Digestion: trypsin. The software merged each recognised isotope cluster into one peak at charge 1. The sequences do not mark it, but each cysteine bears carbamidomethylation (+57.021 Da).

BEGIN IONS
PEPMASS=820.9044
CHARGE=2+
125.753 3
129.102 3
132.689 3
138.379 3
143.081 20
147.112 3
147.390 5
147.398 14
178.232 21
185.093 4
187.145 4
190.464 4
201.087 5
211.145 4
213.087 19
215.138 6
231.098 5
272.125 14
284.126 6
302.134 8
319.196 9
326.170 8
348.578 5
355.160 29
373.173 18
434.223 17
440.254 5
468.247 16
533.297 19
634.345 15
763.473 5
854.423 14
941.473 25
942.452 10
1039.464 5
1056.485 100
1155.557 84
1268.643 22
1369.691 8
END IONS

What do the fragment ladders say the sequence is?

Precursor m/z 820.9044 at 2+ works out to 1639.794 Da neutral mass.

y ladder (C-terminus first), start = water + proton (19.018):
y1 147.112: +128.094 = K
y3 319.196: +172.084 = a gap, perhaps A + T
y4 434.223: +115.027 = D
y5 533.297: +99.074 = V
y6 634.345: +101.048 = T
y8 854.423: +220.078 = a gap, perhaps G + Y
y9 941.473: +87.050 = S
y10 1056.485: +115.012 = D
y11 1155.557: +99.072 = V
y12 1268.643: +113.086 = L/I
y13 1369.691: +101.048 = T
Intact peptide (MH+) less the final y ion: 271.11 = a gap, perhaps D + R

b ladder, starting at 1.007 for a proton, read from the N-terminus:
b2 143.081: +142.074 = perhaps A + A
b3 272.125: +129.044 = E
b4 373.173: +101.048 = T

From these steps alone: [142.074 Da]ETLVDS[220.078 Da]TVD[172.084 Da]K. Any L could be I.

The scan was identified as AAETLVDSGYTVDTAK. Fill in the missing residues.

AA accounts for the 142.074 gap (calc. 142.074).
GY accounts for the 220.078 gap (calc. 220.085).
TA accounts for the 172.084 gap (calc. 172.085).
Peptide mass: 1639.794 Da (calculated).

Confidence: 0.99
What each peak is: 147.11 y1, 319.20 y3, 434.22 y4, 533.30 y5, 634.35 y6, 854.42 y8, 941.47 y9, 1056.49 y10, 1155.56 y11, 1268.64 y12, 1369.69 y13, 143.08 b2, 272.13 b3, 373.17 b4, 129.10 y1-H2O, 1039.46 y10-NH3, 355.16 b4-H2O, 468.25 b5-H2O, 187.15 internal TL-CO, 201.09 internal AE, 213.09 internal ET-H2O, 215.14 internal TL, 231.10 internal ET, 284.13 internal AET-H2O, 302.13 internal AET